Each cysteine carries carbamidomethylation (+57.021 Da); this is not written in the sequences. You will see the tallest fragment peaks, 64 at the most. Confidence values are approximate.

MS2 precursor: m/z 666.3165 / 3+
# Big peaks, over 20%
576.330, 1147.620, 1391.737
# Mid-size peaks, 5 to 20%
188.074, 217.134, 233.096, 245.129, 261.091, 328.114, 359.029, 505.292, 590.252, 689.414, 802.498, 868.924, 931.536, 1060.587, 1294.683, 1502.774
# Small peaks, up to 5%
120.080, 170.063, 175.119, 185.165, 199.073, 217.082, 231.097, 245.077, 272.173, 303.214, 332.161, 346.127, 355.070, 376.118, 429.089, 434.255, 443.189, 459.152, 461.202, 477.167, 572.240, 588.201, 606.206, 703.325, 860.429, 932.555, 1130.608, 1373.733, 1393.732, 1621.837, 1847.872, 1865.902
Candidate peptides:
1. MEDTEPFSEELLAAMKR	confident, 99%
Mods: none
Chemical formula: C85H137N21O30S2
Monoisotopic mass: 1995.9282 Da
Precursor mass error: -0.2 ppm
Precursor neutral mass: 1995.928 Da
Residues whose order the peaks leave open: none
Fragment assignments: 1391.737 y12, 1147.620 y10, 576.330 y5, 689.414 y6, 233.096 a2, 1294.683 y11, 802.498 y7, 1060.587 y9, 261.091 b2, 931.536 y8, 1502.774 y13-H2O, 505.292 y4, 217.134 PF-CO internal, 328.114 EDT-H2O internal, 245.129 PF internal, 868.924 y15(2+), 1865.902 y16, 1373.733 y12-H2O, 175.119 y1, 199.073 DT-H2O internal, 376.118 b3, 346.127 EDT internal, 434.255 y3, 1621.837 y14, 217.082 DT internal, 332.161 PFS internal, 477.167 b4, 120.080 immonium F, 1847.872 y16-H2O, 606.206 b5, 245.077 ED internal, 461.202 EPFS internal, 588.201 b5-H2O, 303.214 y2, 231.097 TE internal, 459.152 b4-H2O

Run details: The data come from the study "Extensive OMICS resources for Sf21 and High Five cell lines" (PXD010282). Species in the dataset: Spodoptera frugiperda and Trichoplusia ni. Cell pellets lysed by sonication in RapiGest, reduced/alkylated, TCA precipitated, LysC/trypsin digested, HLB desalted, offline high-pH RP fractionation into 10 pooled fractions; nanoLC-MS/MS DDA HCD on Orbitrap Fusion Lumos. The sample: strain: High Five; material: cells; extract: tryptic peptides, high pH reversed-phase prefractionated; method: MaxQuant Andromeda peak list, HCD FTMS. The protein sample was treated with trypsin for digestion. Fragment peaks have been charge-reduced to 1+ wherever their charge could be determined.